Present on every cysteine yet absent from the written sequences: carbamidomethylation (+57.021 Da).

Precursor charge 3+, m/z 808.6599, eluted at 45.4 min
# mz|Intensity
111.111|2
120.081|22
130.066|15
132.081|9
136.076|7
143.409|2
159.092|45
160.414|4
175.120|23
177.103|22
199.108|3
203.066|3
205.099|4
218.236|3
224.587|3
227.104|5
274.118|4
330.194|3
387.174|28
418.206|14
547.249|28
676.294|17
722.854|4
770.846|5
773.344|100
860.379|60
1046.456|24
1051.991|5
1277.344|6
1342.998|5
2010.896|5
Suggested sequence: GFEDSYATDSSSMWSPEEQDR (90%)
PTMs: none
Theoretical neutral mass: 2422.9496 Da
Backbone bonds with an ion: 8 of 20
Organism: Homo sapiens
Observed mass: 2422.958 Da
Peak identities: {"y1": 175.120, "y3": 418.206, "y4": 547.249, "y5": 676.294, "y6": 773.344, "y6²⁺": 387.174, "y7": 860.379, "y8": 1046.456, "b2": 205.099, "a2": 177.103, "internal PE-CO": 199.108, "internal DS": 203.066, "internal PE": 227.104, "internal WS": 274.118, "immonium F": 120.081, "immonium Y": 136.076, "immonium W": 159.092}

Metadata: Material from Homo sapiens was analysed. Proteins were proteolysed with trypsin. Fragmentation: HCD.